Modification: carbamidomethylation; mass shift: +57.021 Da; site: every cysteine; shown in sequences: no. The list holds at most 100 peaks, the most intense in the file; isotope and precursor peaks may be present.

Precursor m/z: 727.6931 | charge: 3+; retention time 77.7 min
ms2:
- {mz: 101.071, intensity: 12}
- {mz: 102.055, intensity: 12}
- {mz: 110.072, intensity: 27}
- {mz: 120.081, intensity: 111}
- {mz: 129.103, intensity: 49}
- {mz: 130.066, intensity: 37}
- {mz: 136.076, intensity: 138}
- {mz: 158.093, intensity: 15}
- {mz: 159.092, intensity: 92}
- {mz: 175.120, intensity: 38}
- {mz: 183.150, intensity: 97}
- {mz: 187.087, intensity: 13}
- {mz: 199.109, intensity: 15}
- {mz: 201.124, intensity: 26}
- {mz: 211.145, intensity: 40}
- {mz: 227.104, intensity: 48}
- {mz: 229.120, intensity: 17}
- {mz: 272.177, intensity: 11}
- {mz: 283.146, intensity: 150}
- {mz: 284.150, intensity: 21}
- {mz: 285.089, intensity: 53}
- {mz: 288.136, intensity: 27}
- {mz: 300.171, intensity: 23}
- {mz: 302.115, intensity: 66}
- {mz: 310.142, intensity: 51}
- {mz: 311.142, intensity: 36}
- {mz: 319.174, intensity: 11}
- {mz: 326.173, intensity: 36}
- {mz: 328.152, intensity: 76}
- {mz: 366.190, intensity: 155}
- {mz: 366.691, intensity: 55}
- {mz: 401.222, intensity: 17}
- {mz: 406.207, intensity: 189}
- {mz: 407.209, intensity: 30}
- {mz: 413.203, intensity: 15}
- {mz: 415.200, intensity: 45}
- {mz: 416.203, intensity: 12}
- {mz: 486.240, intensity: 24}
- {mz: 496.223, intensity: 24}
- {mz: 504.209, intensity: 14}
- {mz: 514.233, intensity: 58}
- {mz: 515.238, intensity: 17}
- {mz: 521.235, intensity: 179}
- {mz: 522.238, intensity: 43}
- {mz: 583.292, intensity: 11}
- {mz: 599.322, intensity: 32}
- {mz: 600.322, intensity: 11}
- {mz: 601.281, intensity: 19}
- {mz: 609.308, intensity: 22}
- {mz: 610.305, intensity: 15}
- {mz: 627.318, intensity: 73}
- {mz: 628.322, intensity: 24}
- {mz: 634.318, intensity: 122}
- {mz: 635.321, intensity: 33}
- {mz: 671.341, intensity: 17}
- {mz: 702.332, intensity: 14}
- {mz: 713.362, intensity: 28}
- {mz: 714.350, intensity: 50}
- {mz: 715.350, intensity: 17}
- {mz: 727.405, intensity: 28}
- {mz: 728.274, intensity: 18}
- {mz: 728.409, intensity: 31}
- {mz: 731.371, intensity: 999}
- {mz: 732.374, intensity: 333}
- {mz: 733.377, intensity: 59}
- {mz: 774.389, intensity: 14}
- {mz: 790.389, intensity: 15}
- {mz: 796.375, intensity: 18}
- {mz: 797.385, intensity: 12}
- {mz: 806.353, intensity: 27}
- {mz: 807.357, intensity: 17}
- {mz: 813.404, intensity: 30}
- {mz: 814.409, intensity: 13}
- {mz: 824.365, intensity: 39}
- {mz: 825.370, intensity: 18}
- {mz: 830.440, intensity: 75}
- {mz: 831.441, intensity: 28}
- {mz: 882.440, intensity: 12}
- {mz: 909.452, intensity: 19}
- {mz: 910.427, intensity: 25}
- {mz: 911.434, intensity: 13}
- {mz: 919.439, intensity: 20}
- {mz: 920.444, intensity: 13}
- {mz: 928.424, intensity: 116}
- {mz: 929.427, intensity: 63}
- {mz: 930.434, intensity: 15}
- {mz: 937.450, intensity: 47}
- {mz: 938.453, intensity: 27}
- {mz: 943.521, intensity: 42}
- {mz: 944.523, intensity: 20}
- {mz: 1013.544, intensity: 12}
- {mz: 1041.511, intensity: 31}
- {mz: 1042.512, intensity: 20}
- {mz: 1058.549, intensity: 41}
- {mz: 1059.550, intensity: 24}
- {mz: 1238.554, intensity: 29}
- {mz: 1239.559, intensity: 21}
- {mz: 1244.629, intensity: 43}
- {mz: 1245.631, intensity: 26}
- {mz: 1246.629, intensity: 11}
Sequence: YFPETWIWDLVPLDSSGR (0.99)
Modified residues: none; Elemental formula: C104H145N23O29; Calculated monoisotopic mass: 2180.0579 Da; Explained intensity: 84%; Backbone bonds with an ion: 11 of 17; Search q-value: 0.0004; Observed mass: 2180.057 Da
Fragment annotation: imm(E) (102.055); imm(F) (120.081); imm(Y) (136.076); y1-NH3 (158.093); imm(W) (159.092); y1 (175.120); internal-PL-CO (183.150); internal-PE-CO (199.109); internal-DL-CO (201.124); internal-PL (211.145); internal-PE (227.104); internal-DL (229.120); internal-WI-CO (272.177); a2 (283.146); a2 M+1 (284.150); internal-TW (288.136); internal-WI (300.171); internal-WD (302.115); internal-PET-H2O (310.142); y3 (319.174); internal-PLD (326.173); internal-PET (328.152); y7^2 (366.190); y7^2 M+1 (366.691); internal-TWI (401.222); y4 (406.207); y4 M+1 (407.209); internal-PLDS (413.203); internal-IWD (415.200); internal-IWD M+1 (416.203); y5-NH3 (504.209); internal-PETW (514.233); internal-PETW M+1 (515.238); y5 (521.235); y5 M+1 (522.238); internal-WIWD (601.281); internal-PETWI (627.318); internal-PETWI M+1 (628.322); y6 (634.318); y6 M+1 (635.321); y7-H2O (713.362); y7-NH3 (714.350); y7-NH3 M+1 (715.350); y7 (731.371); y7 M+1 (732.374); y7 M+2 (733.377); a6 (796.375); a6 M+1 (797.385); b6-H2O (806.353); b6-H2O M+1 (807.357); b6 (824.365); b6 M+1 (825.370); y8 (830.440); y8 M+1 (831.441); a7 (909.452); b7-H2O (919.439); b7-H2O M+1 (920.444); b7 (937.450); b7 M+1 (938.453); y9 (943.521); y9 M+1 (944.523); y10 (1058.549); y10 M+1 (1059.550); b9 (1238.554); b9 M+1 (1239.559); y11 (1244.629); y11 M+1 (1245.631); y11 M+2 (1246.629)

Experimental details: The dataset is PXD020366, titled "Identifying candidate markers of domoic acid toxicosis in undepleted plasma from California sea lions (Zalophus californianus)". In terms of species, the sample is from Zalophus californianus. Recorded for this sample: material: plasma, undepleted. Proteins were subjected to digestion with trypsin. For these measurements the instrument was Orbitrap Fusion Lumos.